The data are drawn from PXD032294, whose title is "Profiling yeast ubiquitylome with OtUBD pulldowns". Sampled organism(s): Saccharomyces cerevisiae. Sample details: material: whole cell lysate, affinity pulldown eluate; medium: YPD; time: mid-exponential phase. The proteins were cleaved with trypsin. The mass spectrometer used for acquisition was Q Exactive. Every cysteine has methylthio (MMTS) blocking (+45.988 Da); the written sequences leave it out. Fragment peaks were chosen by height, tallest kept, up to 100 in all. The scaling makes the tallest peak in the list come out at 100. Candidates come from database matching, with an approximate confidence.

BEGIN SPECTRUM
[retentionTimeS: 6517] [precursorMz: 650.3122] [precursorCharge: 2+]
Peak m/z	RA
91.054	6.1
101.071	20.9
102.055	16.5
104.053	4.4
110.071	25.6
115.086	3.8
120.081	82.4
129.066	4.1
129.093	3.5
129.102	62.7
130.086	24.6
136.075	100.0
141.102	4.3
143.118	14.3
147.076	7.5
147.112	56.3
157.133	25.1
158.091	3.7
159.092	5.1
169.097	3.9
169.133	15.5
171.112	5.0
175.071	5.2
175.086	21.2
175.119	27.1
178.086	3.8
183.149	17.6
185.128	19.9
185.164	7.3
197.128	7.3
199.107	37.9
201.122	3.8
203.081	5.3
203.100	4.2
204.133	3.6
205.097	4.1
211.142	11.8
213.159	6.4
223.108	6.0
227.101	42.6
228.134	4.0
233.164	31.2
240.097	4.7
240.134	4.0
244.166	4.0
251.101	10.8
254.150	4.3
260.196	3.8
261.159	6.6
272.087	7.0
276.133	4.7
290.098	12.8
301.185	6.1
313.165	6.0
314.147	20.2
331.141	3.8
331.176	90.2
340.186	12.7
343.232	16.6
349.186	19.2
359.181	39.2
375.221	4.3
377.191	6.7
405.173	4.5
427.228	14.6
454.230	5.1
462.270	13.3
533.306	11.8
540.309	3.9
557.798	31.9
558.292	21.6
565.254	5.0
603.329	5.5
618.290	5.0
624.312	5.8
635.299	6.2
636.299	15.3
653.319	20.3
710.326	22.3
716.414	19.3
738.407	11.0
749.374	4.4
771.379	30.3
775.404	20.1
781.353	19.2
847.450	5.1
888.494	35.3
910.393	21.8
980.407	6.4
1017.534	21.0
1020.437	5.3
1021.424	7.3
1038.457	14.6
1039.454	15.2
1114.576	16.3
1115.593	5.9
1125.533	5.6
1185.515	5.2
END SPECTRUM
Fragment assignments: 136.075 = Y immonium, 129.102 = y1-H2O, 147.112 = y1, 130.086 = y1-NH3, 716.414 = y6, 102.055 = E immonium, 290.098 = b3, 147.076 = a2, 272.087 = b3-H2O, 1125.533 = y9, 603.329 = y5, 175.071 = b2, 847.450 = y7, 104.053 = M immonium, 375.221 = y3, 260.196 = y2
Match: SSDYMIVEDLK
Assignment confidence: 99%
PTMs: none | Molecular formula: C56H90N12O21S | Error: +2.6 ppm | Share of listed intensity explained: 22% | Backbone bonds with an ion: 8 of 10 | Neutral mass: 1298.610 Da